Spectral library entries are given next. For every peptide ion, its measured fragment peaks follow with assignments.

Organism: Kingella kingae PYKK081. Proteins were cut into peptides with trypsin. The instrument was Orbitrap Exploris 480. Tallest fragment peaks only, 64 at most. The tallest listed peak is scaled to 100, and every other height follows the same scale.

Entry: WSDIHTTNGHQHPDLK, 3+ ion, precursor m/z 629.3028
(120.081 17.8)
(129.102 62.1) [y1-H2O]
(130.066 18.1)
(130.087 26.1) [y1-NH3]
(132.081 22.7)
(147.113 50.6) [y1]
(159.091 100.0) [W immonium]
(191.118 50.0)
(213.087 15.3) [int. PD]
(219.112 21.8)
(228.317 70.2)
(244.094 37.0)
(260.196 84.4) [y2]
(274.118 15.8) [b2]
(345.212 19.4)
(389.145 14.3) [b3]
(472.275 39.3) [y4]
(525.563 14.5)
(692.843 16.4) [y12++]
(814.117 14.6)
(850.411 20.5) [y15++]
(988.430 18.5)
(1146.544 18.1)
(1609.693 98.8)
(1868.864 39.2)
Certainty: very strong

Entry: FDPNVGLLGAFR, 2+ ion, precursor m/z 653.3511
(120.081 31.0) [F immonium]
(129.102 18.3)
(139.703 11.0)
(179.390 9.9)
(212.103 57.7) [int. PN]
(228.310 48.0)
(228.342 69.5)
(271.206 12.4)
(355.069 18.6)
(408.930 11.6)
(430.342 11.1)
(450.244 23.4) [y4]
(563.328 16.4) [y5]
(676.414 19.0) [y6]
(733.437 100.0) [y7]
(832.508 27.0) [y8]
(946.554 28.2) [y9]
(1043.612 18.6) [y10]
Certainty: very strong

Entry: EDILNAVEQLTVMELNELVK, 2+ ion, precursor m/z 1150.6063
(129.102 20.5) [y1-H2O]
(136.075 9.8)
(147.112 10.6) [y1]
(159.092 14.9)
(186.088 12.1) [int. NA]
(227.067 6.6) [b2-H2O]
(228.135 14.1) [int. LN]
(228.309 13.2)
(228.342 25.9)
(229.119 7.7) [int. DI]
(245.077 38.9) [b2]
(246.181 8.0) [y2]
(285.155 13.0) [int. NAV]
(294.148 7.5)
(299.171 14.7) [int. LNA]
(312.156 11.3)
(340.152 8.0) [b3-H2O]
(357.179 14.1) [int. VEQ]
(358.161 44.3) [b3]
(359.266 8.0) [y3]
(414.199 6.7) [int. NAVE]
(425.241 7.6)
(453.232 14.4) [b4-H2O]
(456.246 6.9) [int. DILN]
(471.244 7.1) [b4]
(526.218 9.2)
(542.270 8.1)
(543.250 7.3)
(568.262 12.6) [b5-NH3]
(585.291 12.0) [b5]
(602.351 21.1) [y5]
(611.305 8.5)
(638.315 27.3) [b6-H2O]
(639.301 33.6) [b6-NH3]
(642.318 12.6)
(656.326 45.2) [b6]
(710.374 7.4)
(715.435 22.1) [y6]
(738.370 11.8) [b7-NH3]
(755.391 15.8) [b7]
(806.485 6.6)
(817.374 7.0)
(829.414 9.5)
(844.480 26.7) [y7]
(884.442 11.3) [b8]
(930.465 7.9)
(975.519 57.2) [y8]
(977.504 7.1)
(1074.594 23.6) [y9]
(1075.580 10.7)
(1125.576 6.6) [b10]
(1175.630 73.8) [y10]
(1208.633 10.1)
(1288.708 47.1) [y11]
(1399.784 10.1)
(1400.755 6.9)
(1416.772 40.7) [y12]
(1511.768 7.8)
(1528.804 7.4) [y13-NH3]
(1545.819 100.0) [y13]
(1644.891 59.5) [y14]
(1715.926 12.1) [y15]
(1829.972 12.1) [y16]
(1830.955 15.7)
Certainty: very strong